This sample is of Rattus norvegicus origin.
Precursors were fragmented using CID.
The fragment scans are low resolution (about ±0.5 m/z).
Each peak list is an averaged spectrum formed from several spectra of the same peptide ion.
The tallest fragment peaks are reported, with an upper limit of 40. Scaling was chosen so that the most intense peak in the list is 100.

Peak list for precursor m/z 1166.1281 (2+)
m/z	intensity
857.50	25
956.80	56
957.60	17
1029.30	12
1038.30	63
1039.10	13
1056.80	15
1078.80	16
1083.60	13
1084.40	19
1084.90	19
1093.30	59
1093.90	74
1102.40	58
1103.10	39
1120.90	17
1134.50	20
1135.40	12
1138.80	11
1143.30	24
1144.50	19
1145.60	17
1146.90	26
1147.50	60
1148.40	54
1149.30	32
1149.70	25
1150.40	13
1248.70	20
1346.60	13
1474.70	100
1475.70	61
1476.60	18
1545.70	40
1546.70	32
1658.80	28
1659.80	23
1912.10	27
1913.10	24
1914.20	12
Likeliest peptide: KQYPGVLAPETC(cam)VRSIQASVK (90%)
Mods: carbamidomethylation on C12; Calculated mass: 2330.2417 Da; Cleavages seen: 8 of 20; Source protein: Peroxisomal bifunctional enzyme (Ehhadh, P07896); Position in protein: 221-241; Taxon: Rattus norvegicus; Residues whose order the peaks leave open: P4-V6, P9-E10, C12-K21
Peak assignments:
m/z 1474.70: y13
m/z 1038.30: y19(2+)
m/z 1475.70: y13 iso1
m/z 1147.50: y10
m/z 1093.30: b20(2+) or y20-H2O(2+)
m/z 1102.40: y20(2+)
m/z 956.80: y18(2+)
m/z 1148.40: y10 iso1
m/z 1545.70: y14
m/z 1546.70: y14 iso1
m/z 1658.80: y15
m/z 1912.10: y18
m/z 857.50: b8
m/z 1913.10: y18 iso1
m/z 1659.80: y15 iso1
m/z 1248.70: y11
m/z 1083.60: b10